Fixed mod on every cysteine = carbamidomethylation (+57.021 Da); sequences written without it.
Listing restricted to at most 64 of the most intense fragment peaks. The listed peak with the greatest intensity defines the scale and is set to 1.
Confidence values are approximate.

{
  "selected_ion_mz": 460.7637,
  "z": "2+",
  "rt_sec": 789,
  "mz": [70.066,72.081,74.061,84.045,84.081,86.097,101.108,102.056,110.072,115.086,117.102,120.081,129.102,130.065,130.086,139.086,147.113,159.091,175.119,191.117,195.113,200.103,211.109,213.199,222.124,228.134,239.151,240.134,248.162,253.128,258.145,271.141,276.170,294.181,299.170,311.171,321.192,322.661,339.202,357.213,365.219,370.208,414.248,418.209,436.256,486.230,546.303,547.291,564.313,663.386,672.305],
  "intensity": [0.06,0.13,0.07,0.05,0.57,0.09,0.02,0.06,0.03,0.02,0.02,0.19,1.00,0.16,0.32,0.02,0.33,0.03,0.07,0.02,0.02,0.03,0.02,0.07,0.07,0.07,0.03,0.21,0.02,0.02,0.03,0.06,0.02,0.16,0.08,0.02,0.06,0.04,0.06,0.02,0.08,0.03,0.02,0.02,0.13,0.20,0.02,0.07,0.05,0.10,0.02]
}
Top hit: EKVQAAFK
Probability correct: 99%
Also possible: nothing close
Modifications: none
Backbone bonds with an ion: 6 of 7
From protein: Succinate--CoA ligase [ADP-forming] subunit beta (sucC, A0A1I7NSH0)
Measured neutral mass: 919.513 Da
Residues whose order the peaks leave open: E1-K2
Labelled peaks: y1 147.113, y2 294.181, y3 365.219, y4 436.256, y5 564.313, y6 663.386, b2 258.145, b3 357.213, y1-H2O 129.102, y1-NH3 130.086, y2-H2O 276.170, y5-NH3 547.291, b2-H2O 240.134, b3-H2O 339.202, a1 102.056, int QAA 271.141, int VQA 299.170, int VQAA 370.208, int QAAF 418.209, imm. V 72.081, imm. E-H2O 84.045, imm. K-NH3 84.081, imm. K 101.108, imm. F 120.081

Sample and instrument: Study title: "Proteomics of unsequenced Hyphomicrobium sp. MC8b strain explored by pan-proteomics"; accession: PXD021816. Material from Hyphomicrobium sp. MC8b was analysed. The sample: strain: MC8b; material: cells; medium: mineral minimal medium; time: exponential phase; genome: PRJEB40967. The protease used was trypsin. Acquired on Q Exactive HF.